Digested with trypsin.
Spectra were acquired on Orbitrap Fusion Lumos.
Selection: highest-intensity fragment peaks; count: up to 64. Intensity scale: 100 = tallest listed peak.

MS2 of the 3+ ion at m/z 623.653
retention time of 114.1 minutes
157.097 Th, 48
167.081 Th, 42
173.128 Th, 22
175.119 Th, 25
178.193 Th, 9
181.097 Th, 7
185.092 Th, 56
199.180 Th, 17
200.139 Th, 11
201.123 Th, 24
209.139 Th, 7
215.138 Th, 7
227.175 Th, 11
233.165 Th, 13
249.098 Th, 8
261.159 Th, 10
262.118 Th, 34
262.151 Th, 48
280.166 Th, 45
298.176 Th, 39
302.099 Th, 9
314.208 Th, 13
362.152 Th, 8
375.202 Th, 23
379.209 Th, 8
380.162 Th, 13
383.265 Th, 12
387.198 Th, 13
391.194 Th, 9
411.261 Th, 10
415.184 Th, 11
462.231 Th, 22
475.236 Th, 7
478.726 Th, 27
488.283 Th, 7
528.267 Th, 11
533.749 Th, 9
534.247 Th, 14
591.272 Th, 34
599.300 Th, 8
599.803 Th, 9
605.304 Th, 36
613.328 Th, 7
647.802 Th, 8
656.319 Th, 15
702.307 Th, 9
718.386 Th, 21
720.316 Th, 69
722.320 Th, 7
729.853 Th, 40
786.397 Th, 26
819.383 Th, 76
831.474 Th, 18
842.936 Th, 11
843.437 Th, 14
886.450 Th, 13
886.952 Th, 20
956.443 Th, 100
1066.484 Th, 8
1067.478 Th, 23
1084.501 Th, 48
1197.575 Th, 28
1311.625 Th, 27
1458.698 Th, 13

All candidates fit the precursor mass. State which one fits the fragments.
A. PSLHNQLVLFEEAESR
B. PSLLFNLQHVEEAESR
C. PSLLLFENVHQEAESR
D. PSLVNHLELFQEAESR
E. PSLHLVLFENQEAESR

(B)

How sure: confident, 99%
Peaks accounted for:
| m/z | ion |
|---|---|
| 157.097 | a2 |
| 167.081 | b2-H2O |
| 173.128 | int. SL-CO |
| 175.119 | y1 |
| 185.092 | b2 |
| 199.180 | int. LL-CO |
| 201.123 | int. SL |
| 227.175 | int. LL |
| 233.165 | int. LF-CO |
| 261.159 | int. LF |
| 262.118 | int. FN |
| 262.151 | y2 |
| 280.166 | b3-H2O |
| 298.176 | b3 |
| 314.208 | int. SLL |
| 375.202 | int. LFN |
| 379.209 | int. LQH |
| 383.265 | a4 |
| 391.194 | y3 |
| 411.261 | b4 |
| 462.231 | y4 |
| 478.726 | y8^2+ |
| 488.283 | int. LLFN |
| 533.749 | y9-H2O^2+ |
| 591.272 | y5 |
| 599.300 | y10^2+ |
| 599.803 | y10^2+ isotope |
| 647.802 | y11-NH3^2+ |
| 656.319 | y11^2+ |
| 702.307 | y6-H2O |
| 720.316 | y6 |
| 729.853 | y12^2+ |
| 786.397 | y13^2+ |
| 819.383 | y7 |
| 842.936 | y14^2+ |
| 843.437 | y14^2+ isotope |
| 886.450 | y15^2+ |
| 886.952 | y15^2+ isotope |
| 956.443 | y8 |
| 1066.484 | y9-H2O |
| 1067.478 | y9-NH3 |
| 1084.501 | y9 |
| 1197.575 | y10 |
| 1311.625 | y11 |
| 1458.698 | y12 |